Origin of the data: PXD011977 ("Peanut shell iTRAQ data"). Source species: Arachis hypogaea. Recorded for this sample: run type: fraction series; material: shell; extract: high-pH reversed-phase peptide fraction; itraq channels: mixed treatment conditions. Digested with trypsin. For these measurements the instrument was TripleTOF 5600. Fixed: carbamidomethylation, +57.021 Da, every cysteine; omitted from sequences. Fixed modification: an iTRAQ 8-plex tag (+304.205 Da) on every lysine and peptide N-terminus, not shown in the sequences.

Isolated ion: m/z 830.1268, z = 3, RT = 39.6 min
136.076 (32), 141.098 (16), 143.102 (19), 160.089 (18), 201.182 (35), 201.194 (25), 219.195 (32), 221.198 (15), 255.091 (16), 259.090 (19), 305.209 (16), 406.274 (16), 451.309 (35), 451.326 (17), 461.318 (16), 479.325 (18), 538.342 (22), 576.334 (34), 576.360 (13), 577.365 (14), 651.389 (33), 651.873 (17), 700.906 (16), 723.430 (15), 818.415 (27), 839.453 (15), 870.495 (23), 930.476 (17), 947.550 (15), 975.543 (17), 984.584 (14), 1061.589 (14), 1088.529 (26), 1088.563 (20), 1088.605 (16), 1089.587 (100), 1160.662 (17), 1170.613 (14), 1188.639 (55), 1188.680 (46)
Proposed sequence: TITYSLFGEEISNDYK
Certainty: tentative, 60%
Not ruled out: anything else - tentative, 40%
Precursor neutral mass: 2487.359 Da
Interpreted peaks:
m/z 136.076: Y immonium
m/z 451.326: y1
m/z 870.495: b5
m/z 930.476: y5